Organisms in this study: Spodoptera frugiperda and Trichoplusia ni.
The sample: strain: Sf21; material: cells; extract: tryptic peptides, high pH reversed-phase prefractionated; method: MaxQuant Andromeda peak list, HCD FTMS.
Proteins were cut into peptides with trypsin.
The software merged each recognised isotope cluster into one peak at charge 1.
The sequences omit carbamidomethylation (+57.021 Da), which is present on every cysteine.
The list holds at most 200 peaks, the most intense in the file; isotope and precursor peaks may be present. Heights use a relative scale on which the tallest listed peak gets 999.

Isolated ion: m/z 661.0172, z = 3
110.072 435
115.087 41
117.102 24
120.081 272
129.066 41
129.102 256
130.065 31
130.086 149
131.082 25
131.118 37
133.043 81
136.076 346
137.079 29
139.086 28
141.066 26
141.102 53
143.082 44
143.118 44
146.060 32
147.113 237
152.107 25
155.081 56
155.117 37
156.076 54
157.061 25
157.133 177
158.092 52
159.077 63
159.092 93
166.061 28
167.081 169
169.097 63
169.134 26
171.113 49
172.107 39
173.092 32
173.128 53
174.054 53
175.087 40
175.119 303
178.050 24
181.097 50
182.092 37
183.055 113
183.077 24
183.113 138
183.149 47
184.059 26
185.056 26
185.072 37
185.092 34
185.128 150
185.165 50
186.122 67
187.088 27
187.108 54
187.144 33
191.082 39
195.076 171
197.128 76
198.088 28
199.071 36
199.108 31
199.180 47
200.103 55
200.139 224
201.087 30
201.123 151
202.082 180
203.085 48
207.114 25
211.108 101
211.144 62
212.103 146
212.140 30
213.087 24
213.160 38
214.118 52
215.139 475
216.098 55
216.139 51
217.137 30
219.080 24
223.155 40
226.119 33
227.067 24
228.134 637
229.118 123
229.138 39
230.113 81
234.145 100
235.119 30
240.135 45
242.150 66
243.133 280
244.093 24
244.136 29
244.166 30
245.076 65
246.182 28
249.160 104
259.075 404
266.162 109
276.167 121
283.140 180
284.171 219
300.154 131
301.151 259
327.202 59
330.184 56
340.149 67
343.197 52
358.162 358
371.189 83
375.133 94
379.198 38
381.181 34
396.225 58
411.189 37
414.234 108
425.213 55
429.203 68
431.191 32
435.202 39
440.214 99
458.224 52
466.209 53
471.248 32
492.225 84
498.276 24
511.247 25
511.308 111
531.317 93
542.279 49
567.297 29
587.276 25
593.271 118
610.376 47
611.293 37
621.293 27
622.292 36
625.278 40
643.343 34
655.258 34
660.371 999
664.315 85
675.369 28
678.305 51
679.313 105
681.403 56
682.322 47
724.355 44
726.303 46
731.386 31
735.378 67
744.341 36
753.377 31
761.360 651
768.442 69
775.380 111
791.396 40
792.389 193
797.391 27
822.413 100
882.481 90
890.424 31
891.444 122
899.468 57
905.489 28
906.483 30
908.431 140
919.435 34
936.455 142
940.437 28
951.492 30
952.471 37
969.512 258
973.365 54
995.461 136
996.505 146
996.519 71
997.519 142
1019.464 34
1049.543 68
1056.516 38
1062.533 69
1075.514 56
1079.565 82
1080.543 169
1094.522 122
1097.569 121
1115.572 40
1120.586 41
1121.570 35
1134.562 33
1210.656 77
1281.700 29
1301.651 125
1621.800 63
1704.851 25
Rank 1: LEDLAASAIQSNSAVNIHK
How sure: almost certain
Mods: none | Elemental formula: C84H141N25O30 | Calculated mass: 1980.0276 Da | Precursor error: +1.1 ppm | Bond coverage: 13 of 18 | Measured neutral mass: 1980.030 Da | Order taken from the database: L1-E2, A6-S7, A14-I17
Peaks accounted for:
y1: 147.11
y2: 284.17
y6: 681.40
y7: 768.44
y8: 882.48
y9: 969.51
y10: 1097.57
y11: 1210.66
y12: 1281.70
b2: 243.13
b3: 358.16
b4: 471.25
b5: 542.28
y1-H2O: 129.10
y1-NH3: 130.09
y2-H2O: 266.16
y9-H2O: 951.49
y10-H2O: 1079.57
y10-NH3: 1080.54
b3-H2O: 340.15
b8-H2O: 753.38
a2: 215.14
internal AAS-H2O: 212.10
internal AAS: 230.11
internal DLA: 300.15
internal AASA: 301.15
internal VNI: 327.20
internal LAAS: 343.20
immonium H: 110.07
b2 13C: 244.14